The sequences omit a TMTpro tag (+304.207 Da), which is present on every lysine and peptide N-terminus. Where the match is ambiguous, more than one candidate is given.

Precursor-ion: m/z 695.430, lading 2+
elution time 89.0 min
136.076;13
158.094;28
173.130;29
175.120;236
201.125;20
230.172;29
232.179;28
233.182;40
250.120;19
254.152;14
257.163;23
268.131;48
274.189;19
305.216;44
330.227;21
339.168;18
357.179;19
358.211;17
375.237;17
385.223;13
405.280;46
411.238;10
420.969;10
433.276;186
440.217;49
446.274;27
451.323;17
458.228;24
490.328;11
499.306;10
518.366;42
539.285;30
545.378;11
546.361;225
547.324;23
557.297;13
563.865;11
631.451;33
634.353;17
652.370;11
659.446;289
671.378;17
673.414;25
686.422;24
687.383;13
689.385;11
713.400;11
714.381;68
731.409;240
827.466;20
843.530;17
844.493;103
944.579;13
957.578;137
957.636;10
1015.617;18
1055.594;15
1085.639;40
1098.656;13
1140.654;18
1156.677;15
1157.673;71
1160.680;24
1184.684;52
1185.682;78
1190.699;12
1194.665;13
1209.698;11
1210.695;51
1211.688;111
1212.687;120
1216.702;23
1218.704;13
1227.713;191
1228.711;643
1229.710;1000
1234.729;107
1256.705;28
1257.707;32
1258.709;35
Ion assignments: y1-NH3 158.094 | y1 175.120 | y2-NH3 257.163 | y2 274.189 | intact tag 305.216 | int(PSTA) 357.179 | y3-NH3 358.211 | y3 375.237 | a1 405.280 | b1 433.276 | y4 446.274 | int(PSTAT) 458.228 | a2 518.366 | b2 546.361 | y5 547.324 | int(PSTATV) 557.297 | a3 631.451 | y6 634.353 | b3 659.446 | parent-H2O++ 686.422 | y7-H2O 713.400 | y7-NH3 714.381 | y7 731.409 | y8-NH3 827.466 | b5 843.530 | y8 844.493 | b6 944.579 | y9 957.578 | b7 1015.617 | b8-H2O 1098.656
Leading candidate: QLLPSTATVR - 99%
Modifications: only the fixed ones | Formula: C55[13C]7H109N15[15N]2O18 | Backbone bonds with an ion: 9 of 9 | Precursor neutral mass: 1388.845 Da

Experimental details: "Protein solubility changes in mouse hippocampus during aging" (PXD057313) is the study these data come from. The sample is from Mus musculus. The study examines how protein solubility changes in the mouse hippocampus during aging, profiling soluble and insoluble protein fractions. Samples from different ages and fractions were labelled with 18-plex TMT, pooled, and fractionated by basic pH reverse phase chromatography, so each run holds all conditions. Experimental condition: run type: fraction series; material: hippocampus; fraction: 1. Digestion: trypsin. Spectra were acquired by HCD fragmentation; the instrument was Orbitrap Exploris 480.